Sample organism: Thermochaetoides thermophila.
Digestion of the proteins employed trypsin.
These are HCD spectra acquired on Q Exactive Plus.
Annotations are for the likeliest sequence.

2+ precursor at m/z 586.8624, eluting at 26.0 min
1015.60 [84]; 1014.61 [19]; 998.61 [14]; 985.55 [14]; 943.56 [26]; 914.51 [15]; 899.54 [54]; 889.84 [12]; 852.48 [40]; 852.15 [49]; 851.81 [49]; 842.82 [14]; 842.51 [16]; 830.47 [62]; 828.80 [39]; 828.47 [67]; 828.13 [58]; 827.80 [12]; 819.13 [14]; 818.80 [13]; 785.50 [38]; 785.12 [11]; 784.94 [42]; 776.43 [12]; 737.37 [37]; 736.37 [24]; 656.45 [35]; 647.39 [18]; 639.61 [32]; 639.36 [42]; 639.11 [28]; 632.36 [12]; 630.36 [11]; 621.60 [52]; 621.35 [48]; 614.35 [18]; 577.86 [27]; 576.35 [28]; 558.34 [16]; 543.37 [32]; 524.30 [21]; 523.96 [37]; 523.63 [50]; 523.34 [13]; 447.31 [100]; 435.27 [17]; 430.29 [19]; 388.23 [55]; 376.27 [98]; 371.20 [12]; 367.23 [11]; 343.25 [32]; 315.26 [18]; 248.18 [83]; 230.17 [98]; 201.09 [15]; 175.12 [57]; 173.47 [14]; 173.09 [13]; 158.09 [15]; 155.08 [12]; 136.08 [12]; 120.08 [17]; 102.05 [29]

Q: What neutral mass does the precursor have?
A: With 1.00728 as the proton mass, (m/z − 1.00728) × 2 = 1171.710 Da.

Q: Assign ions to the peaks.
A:
| m/z | ion |
|---|---|
| 230.17 | cleaved tag |
| 830.47 | y8 |
| 175.12 | y1 |
| 388.23 | y4 |
| 899.54 | b7 |
| 785.50 | b5 |
| 656.45 | b4 |
| 543.37 | b3 |
| 343.25 | b1 |
| 102.05 | immonium E |
| 577.86 | precursor-H2O^2 |
| 430.29 | b2 |
| 315.26 | a1 |
| 158.09 | y1-NH3 |
| 998.61 | b8 |
| 371.20 | y4-NH3 |
| 630.36 | y6 |

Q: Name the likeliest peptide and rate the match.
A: {"[TMT6plex]-LSLLEGGVR": 0.99}

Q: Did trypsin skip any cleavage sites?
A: Zero missed sites.

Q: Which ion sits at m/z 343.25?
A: mz=343.25; ion=b1; description=the first residue (L), charge 1+